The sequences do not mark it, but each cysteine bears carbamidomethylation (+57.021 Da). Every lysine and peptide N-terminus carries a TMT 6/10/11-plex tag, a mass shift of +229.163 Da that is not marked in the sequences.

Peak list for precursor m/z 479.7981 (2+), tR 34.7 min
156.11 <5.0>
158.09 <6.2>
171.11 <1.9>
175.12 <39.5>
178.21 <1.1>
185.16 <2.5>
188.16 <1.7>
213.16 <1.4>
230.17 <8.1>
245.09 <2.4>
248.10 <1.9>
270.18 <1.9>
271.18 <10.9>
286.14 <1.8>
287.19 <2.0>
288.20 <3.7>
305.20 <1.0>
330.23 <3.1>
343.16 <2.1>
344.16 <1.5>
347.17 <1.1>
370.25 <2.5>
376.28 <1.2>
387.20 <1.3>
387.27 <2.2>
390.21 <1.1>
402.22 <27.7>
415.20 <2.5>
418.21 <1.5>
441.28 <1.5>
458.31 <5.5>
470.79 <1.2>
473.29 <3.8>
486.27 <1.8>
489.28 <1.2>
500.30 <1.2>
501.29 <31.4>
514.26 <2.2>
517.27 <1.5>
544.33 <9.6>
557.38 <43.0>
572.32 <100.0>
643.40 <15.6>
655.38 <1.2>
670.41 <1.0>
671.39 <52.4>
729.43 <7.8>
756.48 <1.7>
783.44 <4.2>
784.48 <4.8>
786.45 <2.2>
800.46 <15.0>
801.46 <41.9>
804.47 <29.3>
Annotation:
ion	m/z
y1 +R	175.12
y2 +I	288.20
y3 +V	387.27
y4 +A	458.31
y5 +V	557.38
b1 +G	287.19
b2 +D	402.22
b3 +V	501.29
b4 +A	572.32
b5 +V	671.39
b6 +I	784.48
y1-NH3	158.09
y2-NH3	271.18
y3-NH3	370.25
y4-NH3	441.28
y6-NH3	655.38
a3	473.29
a4	544.33
a5	643.40
a6	756.48
parent-H2O++	470.79
int VA	171.11
int VI-CO	185.16
int VI	213.16
int VAV	270.18
int DVA	286.14
whole tag	230.17
Likeliest peptide: GDVAVIR
Confidence in the match: high, 99%
Close rivals: none close
PTMs: only the fixed ones | Calculated monoisotopic mass: 957.5810 Da | Explained intensity: 74% | Cleavages seen: 6 of 6 | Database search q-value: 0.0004 | Protein's organism: Mus musculus | Observed mass: 957.582 Da | Residues the ladder does not order: none

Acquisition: The sample derives from Mus musculus. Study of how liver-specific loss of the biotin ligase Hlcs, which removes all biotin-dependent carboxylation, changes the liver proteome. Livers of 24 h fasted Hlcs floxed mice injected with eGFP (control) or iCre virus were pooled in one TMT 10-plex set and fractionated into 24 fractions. Sample details: run type: fraction series; material: liver; genotype: Hlcs floxed; time: 24 h fasted; tmt mix: eGFP-injected control and iCre-injected Hlcs liver knockout; fraction: 19. The peptides come from proteins digested with trypsin. How were the spectra acquired? On Orbitrap Fusion Lumos, using HCD.